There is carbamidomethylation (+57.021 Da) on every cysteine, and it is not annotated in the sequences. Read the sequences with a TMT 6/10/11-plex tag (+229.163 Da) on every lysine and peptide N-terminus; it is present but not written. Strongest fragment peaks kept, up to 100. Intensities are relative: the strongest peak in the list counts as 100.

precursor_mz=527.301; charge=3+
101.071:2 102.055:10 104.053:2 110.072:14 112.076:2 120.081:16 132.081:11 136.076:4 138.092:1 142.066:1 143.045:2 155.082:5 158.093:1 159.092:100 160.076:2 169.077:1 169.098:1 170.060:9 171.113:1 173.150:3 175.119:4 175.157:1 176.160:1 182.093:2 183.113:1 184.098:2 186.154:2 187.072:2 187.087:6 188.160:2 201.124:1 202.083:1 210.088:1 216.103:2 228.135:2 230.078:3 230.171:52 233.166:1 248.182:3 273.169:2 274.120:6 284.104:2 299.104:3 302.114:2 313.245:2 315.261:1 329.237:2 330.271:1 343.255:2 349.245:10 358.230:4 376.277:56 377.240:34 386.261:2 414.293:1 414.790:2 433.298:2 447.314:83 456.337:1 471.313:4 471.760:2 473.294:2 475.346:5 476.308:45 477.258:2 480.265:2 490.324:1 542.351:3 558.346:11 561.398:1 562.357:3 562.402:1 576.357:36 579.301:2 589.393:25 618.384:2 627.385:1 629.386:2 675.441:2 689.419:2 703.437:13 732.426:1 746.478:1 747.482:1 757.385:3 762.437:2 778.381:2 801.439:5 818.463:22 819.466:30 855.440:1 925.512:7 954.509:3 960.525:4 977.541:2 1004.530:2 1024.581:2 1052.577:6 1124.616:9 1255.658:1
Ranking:
1. FVLNDWEAK (0.99)
Monoisotopic mass: 1578.8812 Da; Explained intensity: 70%; Order not shown by the fragments: none
Peak annotations: 376.28 y1, 447.31 y2, 576.36 y3, 762.44 y4, 377.24 b1, 476.31 b2, 589.39 b3, 703.44 b4, 818.46 b5, 558.35 y3-18, 801.44 b5-17, 349.25 a1, 561.40 a3, 675.44 a4, 202.08 int. ND-28, 228.14 int. LN, 230.08 int. ND, 274.12 int. DW-28, 302.11 int. DW, 102.06 immonium E, 120.08 immonium F, 159.09 immonium W, 230.17 cleaved tag

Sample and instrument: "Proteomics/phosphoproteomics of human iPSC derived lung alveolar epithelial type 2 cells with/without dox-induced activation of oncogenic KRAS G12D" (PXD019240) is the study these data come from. Species sampled: Homo sapiens. The sample: strain: iPSC line with NKX2-1 GFP and SFTPC tdTomato reporters; material: iPSC-derived alveolar epithelial type 2 cells; genotype: doxycycline-inducible KRAS G12D in AAVS1; extract: whole proteome; tmt mix: doxycycline vs vehicle. The protease used was trypsin. The instrument was Q Exactive HF-X. Charge deconvolution was applied to those fragments whose charge was readable.